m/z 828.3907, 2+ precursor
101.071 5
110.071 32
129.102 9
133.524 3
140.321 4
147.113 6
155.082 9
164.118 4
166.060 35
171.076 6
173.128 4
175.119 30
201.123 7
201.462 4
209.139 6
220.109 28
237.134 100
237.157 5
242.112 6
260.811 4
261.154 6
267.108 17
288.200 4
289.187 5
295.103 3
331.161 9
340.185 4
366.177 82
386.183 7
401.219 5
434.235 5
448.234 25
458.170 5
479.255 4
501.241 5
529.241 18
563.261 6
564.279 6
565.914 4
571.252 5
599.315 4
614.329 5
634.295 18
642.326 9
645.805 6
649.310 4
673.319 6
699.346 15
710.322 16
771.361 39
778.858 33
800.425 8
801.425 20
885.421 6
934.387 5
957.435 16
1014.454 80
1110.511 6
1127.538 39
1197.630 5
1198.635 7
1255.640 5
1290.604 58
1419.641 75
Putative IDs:
1) VHEYLGWHADC[Carbamidomethyl]IR 0.99
Molecular formula: C74H106N22O20S; Calculated monoisotopic mass: 1654.7674 Da; Mass error: -0.4 ppm; Intensity explained: 74%; Bond coverage: 12 of 12; Precursor neutral mass: 1654.767 Da
Fragment assignments: H immonium at 110.07; y1 at 175.12; a2 at 209.14; b2 at 237.13; int HE at 267.11; y2 at 288.20; b3 at 366.18; y6 2+ at 386.18; y3 at 448.23; b4 at 529.24; y4 at 563.26; y9 2+ at 564.28; a5 at 614.33; y5 at 634.30; b5 at 642.33; y10 2+ at 645.81; b6 at 699.35; y11 2+ at 710.32; y6 at 771.36; y12 2+ at 778.86; b7 at 885.42; y7 at 957.44; y8 at 1014.45; y9-NH3 at 1110.51; y9 at 1127.54; y10 at 1290.60; y11 at 1419.64

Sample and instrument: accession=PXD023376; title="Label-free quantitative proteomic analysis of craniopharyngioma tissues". The sample under study is from Homo sapiens. Conditions of this sample: material: tumor tissue; clinical group: adamantinomatous craniopharyngioma. Proteolysis: trypsin. Instrument: Q Exactive Plus; fragmentation: HCD.